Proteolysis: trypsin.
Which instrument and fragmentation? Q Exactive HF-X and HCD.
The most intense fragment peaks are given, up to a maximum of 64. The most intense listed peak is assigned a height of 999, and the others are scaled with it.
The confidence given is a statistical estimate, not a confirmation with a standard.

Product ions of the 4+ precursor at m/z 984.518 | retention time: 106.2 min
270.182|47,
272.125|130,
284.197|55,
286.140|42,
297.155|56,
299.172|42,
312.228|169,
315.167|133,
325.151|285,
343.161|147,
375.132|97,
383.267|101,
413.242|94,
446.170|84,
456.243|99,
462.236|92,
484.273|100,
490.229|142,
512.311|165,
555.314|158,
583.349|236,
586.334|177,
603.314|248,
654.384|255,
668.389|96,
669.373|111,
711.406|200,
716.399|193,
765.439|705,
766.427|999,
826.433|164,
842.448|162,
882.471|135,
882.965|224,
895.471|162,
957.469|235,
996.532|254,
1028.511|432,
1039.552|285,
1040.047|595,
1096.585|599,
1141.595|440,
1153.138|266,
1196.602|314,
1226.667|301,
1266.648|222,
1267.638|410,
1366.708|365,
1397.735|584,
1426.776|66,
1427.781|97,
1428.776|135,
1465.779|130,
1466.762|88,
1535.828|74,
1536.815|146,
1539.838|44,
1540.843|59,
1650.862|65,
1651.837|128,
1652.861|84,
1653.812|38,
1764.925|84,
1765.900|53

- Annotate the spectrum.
  669.37 (y6), 766.43 (y7 +P), 895.47 (y8 +E), 1196.60 (y11 +TAE), 1267.64 (y12 +A), 1366.71 (y13 +V), 456.24 (y13+++), 1465.78 (y14 +V), 1536.82 (y15 +A), 1651.84 (y16 +D), 826.43 (y16++), 1764.93 (y17 +L), 882.97 (y17++), 996.53 (y19++ +NL), 1040.05 (y20++ +S), 1096.59 (y21++ +L), 1153.14 (y22++ +L), 1226.67 (y23++ +F), 1397.74 (y27++), 312.23 (b3 +VVL), 383.27 (b4 +A), 512.31 (b5 +E), 583.35 (b6 +A), 654.38 (b7 +A), 711.41 (b8 +G), 842.45 (b9 +M), 957.47 (b10 +D), 1028.51 (b11 +A), 1141.60 (b12 +L), 270.18 (AVV internal), 272.13 (AEA internal), 284.20 (VLA internal), 286.14 (DAV internal), 315.17 (LSN internal), 343.16 (AEAA internal), 413.24 (VLAE internal), 603.31 (PSSAFL internal)

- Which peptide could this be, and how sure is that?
  VVLAEAAGMDALPSSAFLLSNLLDAVVATAEEPPPKN[Deamidated]GR [0.90]

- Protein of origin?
  E3 ubiquitin-protein ligase TRIM71 (Trim71, Q1PSW8), residues 97 to 135.